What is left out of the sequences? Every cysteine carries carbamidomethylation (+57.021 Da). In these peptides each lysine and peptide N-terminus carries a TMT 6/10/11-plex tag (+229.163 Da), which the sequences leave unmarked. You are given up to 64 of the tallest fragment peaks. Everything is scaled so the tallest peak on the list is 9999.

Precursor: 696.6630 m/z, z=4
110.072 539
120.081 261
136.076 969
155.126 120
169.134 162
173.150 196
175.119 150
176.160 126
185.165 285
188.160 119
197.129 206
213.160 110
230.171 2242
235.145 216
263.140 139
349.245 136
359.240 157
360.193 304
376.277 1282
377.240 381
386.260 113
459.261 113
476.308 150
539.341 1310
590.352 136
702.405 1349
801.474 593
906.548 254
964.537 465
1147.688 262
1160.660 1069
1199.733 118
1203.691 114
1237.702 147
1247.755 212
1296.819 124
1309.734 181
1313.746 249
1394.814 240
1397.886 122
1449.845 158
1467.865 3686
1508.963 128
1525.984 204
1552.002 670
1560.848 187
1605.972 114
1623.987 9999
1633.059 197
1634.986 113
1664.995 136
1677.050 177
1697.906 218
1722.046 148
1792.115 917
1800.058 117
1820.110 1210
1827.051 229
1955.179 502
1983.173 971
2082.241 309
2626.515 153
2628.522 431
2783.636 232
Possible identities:
- FVNFKKGDPVYVYYK (99%)
Modifications: only the fixed ones | Chemical formula: C125[13C]16H211N23[15N]4O30 | Calculated mass: 2782.6233 Da | From protein: Transport and Golgi organization protein 1 homolog (MIA3, Q5JRA6) | Location: 63-77 | Organism: Homo sapiens | Residues whose order the peaks leave open: F4-G7, P9-V10
Fragment annotation:
ion	m/z
imm. F	120.081
imm. Y	136.076
int PV-CO	169.134
int PV	197.129
cleaved tag	230.171
int VY-CO	235.145
int VY	263.140
a1	349.245
int PVY	360.193
y1	376.277
b1	377.240
int PVYV	459.261
b2	476.308
y2	539.341
b3	590.352
y3	702.405
y4	801.474
y5	964.537
y7	1160.660
b7	1508.963
b8-H2O	1605.972
b8	1623.987
a10	1792.115
b10	1820.110
a11	1955.179
b11	1983.173
b12	2082.241
p	2783.636

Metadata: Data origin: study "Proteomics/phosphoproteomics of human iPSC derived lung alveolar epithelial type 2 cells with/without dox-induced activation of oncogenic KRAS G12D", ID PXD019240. The material is from Homo sapiens. For digestion, trypsin was used. The experiment used Q Exactive HF-X as its mass spectrometer. Where isotope peaks gave a fragment's charge, it was converted to its singly charged m/z.